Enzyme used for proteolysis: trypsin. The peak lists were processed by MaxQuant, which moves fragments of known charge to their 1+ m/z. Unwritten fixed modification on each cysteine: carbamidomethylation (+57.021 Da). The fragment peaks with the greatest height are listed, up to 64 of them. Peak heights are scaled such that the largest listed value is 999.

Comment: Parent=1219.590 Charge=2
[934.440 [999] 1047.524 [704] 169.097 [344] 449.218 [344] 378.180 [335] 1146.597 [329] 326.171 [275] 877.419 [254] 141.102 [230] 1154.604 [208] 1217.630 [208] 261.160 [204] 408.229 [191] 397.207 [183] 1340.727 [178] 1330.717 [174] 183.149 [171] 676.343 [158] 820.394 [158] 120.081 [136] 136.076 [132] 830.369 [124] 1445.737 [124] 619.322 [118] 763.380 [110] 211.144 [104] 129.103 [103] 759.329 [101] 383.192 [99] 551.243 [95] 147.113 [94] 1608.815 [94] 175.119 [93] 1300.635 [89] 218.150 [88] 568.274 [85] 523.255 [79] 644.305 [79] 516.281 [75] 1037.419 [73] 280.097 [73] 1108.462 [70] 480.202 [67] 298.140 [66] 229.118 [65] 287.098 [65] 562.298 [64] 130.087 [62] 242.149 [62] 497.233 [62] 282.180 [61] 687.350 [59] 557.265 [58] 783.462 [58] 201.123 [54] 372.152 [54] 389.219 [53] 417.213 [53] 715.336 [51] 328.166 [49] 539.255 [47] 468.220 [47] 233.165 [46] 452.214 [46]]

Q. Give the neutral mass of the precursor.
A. Using (m/z − 1.00728) × 2, the mass is 2437.165 Da.

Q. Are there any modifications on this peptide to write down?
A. No modifications to list.

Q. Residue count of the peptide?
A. 25 amino acid residues.

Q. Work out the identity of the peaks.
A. 147.11 = y1 +K; 218.15 = y2 +A; 378.18 = y3 +C; 449.22 = y4 +A; 562.30 = y5 +L; 619.32 = y6 +G; 676.34 = y7 +G; 763.38 = y8 +S; 820.39 = y9 +G; 877.42 = y10 +G; 934.44 = y11 +G; 1047.52 = y12 +I; 1146.60 = y13 +V; 1217.63 = y14 +A; 1330.72 = y15 +L; 1445.74 = y16 +D; 1608.82 = y17 +Y; 169.10 = b2 +AP; 282.18 = b3 +I; 397.21 = b4 +D; 568.27 = b6 +GN; 715.34 = b7 +F; 830.37 = b8 +D; 1108.46 = b10 +YD; 129.10 = y1-H2O; 130.09 = y1-NH3; 201.12 = y2-NH3; 551.24 = b6-NH3; 141.10 = a2; 687.35 = a7; 183.15 = int. PI-CO; 211.14 = int. PI; 229.12 = int. ID; 242.15 = int. GLA; 287.10 = int. DGN; 326.17 = int. PID; 383.19 = int. PIDG; 497.23 = int. PIDGN; 644.31 = int. PIDGNF; 120.08 = F immonium; 136.08 = Y immonium

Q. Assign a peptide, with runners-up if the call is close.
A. APIDGNFDYDLAVIGGGSGGLACAK
Posterior probability: 99%

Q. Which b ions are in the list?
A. b2, b3, b4, b6, b7, b8 and b10.

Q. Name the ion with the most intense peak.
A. The ion y11 gives the peak at m/z 934.440; it corresponds to the last 11 residues (GGGSGGLACAK), charge 1+.

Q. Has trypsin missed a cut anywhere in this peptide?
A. None present.

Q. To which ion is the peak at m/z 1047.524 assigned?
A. The identity of the m/z 1047.524 peak is y12: the last 12 residues (IGGGSGGLACAK), charge 1+.